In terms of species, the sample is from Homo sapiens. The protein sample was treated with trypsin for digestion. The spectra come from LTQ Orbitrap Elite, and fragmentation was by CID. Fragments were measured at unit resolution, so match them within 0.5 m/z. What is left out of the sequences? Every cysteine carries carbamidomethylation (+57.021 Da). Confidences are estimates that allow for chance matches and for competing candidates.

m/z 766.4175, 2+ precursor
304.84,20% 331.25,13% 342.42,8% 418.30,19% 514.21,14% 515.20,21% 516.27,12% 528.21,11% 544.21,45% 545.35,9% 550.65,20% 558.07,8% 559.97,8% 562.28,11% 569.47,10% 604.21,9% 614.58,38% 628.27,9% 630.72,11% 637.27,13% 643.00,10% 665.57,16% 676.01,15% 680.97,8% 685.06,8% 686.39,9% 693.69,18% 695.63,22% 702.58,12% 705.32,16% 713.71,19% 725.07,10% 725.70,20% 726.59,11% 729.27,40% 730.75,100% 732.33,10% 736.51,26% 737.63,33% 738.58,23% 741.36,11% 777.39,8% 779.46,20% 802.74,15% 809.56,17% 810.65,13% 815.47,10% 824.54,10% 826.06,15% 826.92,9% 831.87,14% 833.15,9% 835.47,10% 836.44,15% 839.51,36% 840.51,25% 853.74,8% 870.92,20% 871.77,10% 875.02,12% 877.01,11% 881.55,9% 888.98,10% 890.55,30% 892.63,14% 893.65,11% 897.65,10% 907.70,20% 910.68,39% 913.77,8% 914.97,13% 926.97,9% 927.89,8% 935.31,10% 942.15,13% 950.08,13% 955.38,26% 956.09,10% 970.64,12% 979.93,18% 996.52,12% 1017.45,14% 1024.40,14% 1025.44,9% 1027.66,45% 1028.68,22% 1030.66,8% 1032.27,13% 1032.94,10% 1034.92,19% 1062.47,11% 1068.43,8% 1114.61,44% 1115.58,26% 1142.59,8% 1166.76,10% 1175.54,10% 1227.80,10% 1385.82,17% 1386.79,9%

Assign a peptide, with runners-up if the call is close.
{"[Formyl]-IYISGMAPRPSLAK": "highly likely"}

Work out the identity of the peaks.
331.25 → y3
418.30 → y4 or b3
515.20 → y5
544.21 → b5-18
545.35 → b5-18 isotope
562.28 → b5
614.58 → y12^2+
839.51 → y8
840.51 → y8 isotope
970.64 → y9
1017.45 → b9
1027.66 → y10
1028.68 → y10 isotope
1114.61 → y11
1115.58 → y11 isotope
1227.80 → y12
1385.82 → b13
1386.79 → b13 isotope